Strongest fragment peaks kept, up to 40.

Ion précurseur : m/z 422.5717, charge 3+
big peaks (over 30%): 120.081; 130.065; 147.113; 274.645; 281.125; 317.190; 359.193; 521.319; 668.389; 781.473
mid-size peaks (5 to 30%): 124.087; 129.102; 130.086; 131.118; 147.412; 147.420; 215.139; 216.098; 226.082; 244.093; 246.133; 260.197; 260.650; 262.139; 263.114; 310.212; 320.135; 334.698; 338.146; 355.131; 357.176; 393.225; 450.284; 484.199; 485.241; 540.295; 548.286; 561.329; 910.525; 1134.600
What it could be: {"LQNELFAFRK": 0.99}
Molecular formula: C59H92N16O15
Precursor mass error: +0.4 ppm
Bond coverage: 6 of 9
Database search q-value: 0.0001
Order not fixed by the main ion series: L1-N3, F8-R9
Labelled peaks: 147.11 is y1, 450.28 is y3, 521.32 is y4, 668.39 is y5, 334.70 is y5^2, 781.47 is y6, 910.53 is y7, 485.24 is b4, 129.10 is y1-H2O, 130.09 is y1-NH3, 1134.60 is y9-H2O, 216.10 is internal NE-CO, 226.08 is internal NE-H2O, 244.09 is internal NE, 357.18 is internal NEL, 120.08 is imm F

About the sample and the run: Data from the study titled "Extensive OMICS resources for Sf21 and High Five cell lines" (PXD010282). The study's record names Spodoptera frugiperda and Trichoplusia ni. Recorded for this sample: strain: High Five; material: cells; extract: tryptic peptides, high pH reversed-phase prefractionated; method: MaxQuant Andromeda peak list, HCD FTMS. The sample was digested using trypsin. Processing: isotope clusters collapsed and converted to charge 1; other peaks left as measured.